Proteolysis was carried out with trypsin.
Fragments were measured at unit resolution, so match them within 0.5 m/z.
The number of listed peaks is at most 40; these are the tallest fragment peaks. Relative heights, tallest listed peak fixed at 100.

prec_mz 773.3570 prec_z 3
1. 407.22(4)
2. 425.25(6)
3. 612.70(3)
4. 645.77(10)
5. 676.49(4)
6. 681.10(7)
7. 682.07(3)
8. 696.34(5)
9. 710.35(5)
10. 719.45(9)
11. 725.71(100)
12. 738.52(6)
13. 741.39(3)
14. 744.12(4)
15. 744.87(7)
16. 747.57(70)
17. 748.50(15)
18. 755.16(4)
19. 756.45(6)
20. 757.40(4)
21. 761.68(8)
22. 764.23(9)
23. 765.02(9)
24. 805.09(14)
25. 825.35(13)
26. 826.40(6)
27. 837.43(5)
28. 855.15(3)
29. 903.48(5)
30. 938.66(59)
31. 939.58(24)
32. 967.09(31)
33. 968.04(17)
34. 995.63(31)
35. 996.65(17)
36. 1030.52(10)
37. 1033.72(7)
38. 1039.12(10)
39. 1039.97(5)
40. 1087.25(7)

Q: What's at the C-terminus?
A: K (lysine).

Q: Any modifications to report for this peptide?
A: No, nothing to report.

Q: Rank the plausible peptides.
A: SGPSGGPAVDPATHDYAAYDEIK
Reliability: 99%

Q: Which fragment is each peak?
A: 725.71 y21³⁺; 747.57 y13²⁺; 938.66 y17²⁺; 967.09 y18²⁺; 995.63 y19²⁺; 805.09 y14²⁺; 825.35 b10; 1039.12 y20²⁺; 425.25 b6-H2O; 710.35 b9

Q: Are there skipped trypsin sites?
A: Zero.